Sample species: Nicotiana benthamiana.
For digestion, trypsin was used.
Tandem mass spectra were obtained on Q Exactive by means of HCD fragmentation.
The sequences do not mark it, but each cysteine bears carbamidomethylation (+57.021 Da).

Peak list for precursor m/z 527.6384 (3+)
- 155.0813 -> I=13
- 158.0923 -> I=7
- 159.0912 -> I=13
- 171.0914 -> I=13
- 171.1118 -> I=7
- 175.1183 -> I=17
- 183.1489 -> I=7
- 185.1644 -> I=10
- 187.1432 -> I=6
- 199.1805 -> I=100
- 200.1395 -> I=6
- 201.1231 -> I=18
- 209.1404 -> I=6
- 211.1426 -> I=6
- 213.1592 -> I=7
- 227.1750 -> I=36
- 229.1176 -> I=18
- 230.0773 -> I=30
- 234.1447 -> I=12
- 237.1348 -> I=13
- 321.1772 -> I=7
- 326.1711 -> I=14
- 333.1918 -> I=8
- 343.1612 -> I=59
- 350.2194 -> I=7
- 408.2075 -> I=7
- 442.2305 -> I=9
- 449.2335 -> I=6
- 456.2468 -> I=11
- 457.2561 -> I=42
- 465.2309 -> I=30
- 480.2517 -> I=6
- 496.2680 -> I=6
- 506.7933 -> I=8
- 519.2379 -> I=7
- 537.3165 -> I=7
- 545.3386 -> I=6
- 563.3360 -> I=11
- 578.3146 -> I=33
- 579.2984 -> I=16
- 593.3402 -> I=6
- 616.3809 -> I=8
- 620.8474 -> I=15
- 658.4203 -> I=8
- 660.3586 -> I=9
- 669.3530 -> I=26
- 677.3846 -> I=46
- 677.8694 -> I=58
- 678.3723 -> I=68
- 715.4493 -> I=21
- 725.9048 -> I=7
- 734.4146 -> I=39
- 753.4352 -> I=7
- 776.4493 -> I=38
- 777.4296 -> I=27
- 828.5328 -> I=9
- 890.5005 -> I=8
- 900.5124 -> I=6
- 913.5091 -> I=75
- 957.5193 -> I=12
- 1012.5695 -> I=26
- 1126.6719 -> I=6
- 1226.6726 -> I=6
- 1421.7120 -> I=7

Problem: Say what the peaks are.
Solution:
  234.1447 y2+ +SK
  321.1772 y3+ +S
  408.2075 y4+ +S
  465.2309 y5+ +G
  578.3146 y6+ +I
  677.3846 y7+ +V
  776.4493 y8+ +V
  913.5091 y9+ +H
  457.2561 y9++
  1012.5695 y10+ +V
  506.7933 y10++
  563.3360 y11++ +L
  620.8474 y12++ +D
  677.8694 y13++ +N
  734.4146 y14++ +L
  227.1750 b2+ +LL
  456.2468 b4+ +ND
  660.3586 y7-NH3+
  669.3530 y13-NH3++
  725.9048 y14-NH3++
  199.1805 a2+
  171.1118 int IG
  185.1644 int LV-CO
  201.1231 int DL-CO
  209.1404 int VH-CO
  213.1592 int LV
  229.1176 int DL
  230.0773 int ND
  237.1348 int VH
  343.1612 int LND
  350.2194 int LVH
  442.2305 int NDLV
  678.3723 y13++ iso1

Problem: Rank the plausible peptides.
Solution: LLNDLVHVVIGSSSK (99%)

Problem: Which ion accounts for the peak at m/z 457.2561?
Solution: The ion at m/z 457.2561 is y9++, corresponding to the last 9 residues (HVVIGSSSK), charge 2+.

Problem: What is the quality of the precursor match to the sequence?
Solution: Using the theoretical m/z of 527.6384, one obtains an error of 0.0 ppm.